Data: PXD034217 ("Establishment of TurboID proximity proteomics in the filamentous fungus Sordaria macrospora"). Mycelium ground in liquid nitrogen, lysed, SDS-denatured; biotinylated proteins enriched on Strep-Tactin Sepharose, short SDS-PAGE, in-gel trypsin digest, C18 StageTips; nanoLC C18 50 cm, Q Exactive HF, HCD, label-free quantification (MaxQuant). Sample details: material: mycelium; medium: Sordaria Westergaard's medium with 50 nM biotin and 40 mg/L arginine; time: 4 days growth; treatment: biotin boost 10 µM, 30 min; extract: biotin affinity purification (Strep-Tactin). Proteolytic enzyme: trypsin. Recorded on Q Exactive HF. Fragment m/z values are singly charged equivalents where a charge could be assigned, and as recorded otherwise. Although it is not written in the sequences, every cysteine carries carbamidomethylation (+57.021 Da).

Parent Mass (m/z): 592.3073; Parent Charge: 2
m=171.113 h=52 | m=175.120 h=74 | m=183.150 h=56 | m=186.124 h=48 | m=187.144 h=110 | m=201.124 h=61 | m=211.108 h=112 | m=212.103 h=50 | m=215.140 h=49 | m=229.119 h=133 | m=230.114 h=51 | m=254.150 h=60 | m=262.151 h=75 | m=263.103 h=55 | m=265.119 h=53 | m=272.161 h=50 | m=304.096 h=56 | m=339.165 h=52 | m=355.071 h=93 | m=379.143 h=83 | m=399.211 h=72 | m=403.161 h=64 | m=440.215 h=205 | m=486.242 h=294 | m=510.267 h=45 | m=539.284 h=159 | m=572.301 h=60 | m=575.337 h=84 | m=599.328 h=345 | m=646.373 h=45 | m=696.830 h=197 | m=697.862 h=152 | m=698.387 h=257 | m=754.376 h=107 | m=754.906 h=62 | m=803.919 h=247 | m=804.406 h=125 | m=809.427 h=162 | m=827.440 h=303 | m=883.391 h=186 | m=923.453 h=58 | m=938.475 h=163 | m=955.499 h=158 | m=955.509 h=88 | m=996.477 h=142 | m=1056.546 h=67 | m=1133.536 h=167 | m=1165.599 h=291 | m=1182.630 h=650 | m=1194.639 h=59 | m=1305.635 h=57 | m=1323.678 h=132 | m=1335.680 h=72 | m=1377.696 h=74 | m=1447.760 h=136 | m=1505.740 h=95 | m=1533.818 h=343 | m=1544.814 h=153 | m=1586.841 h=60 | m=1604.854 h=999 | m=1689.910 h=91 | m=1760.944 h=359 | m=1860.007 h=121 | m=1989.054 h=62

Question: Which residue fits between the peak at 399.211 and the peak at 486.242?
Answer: The gap equals 87.031 and corresponds to serine (S), which has a residue mass of 87.032.

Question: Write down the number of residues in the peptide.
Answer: Length: 11 residues.

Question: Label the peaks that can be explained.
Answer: y1 (175.120) | y2 (262.151) | y3 (399.211) | y4 (486.242) | y7 (827.440) | b2 (171.113) | y7-H2O (809.427) | y9-NH3 (996.477) | b4-H2O (339.165)

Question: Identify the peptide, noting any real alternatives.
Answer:
  GLDAELVSHSR [95%]